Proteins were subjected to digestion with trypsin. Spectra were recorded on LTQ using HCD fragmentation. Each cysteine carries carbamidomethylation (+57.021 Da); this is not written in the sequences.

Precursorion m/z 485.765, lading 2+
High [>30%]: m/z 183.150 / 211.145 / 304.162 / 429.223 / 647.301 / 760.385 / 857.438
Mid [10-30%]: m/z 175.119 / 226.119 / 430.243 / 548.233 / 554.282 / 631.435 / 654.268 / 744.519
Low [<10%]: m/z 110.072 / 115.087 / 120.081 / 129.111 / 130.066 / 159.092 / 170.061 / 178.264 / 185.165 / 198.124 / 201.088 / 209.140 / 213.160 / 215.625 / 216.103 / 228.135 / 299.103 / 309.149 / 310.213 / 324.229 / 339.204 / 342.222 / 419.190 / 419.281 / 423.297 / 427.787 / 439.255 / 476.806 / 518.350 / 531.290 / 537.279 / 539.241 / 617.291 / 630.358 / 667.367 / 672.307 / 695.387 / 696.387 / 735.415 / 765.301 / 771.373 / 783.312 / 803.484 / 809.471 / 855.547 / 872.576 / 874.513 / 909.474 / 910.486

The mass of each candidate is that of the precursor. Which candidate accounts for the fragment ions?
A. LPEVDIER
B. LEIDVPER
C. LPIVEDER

The answer is C.

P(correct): 0.99
Fragment ions:
175.119	y1+
183.150	a2+
185.165	internal IV-CO
211.145	b2+
213.160	internal IV
304.162	y2+
310.213	internal PIV
324.229	b3+
419.190	y3+
423.297	b4+
429.223	y7++
439.255	internal PIVE
548.233	y4+
554.282	internal PIVED
647.301	y5+
667.367	b6+
760.385	y6+
857.438	y7+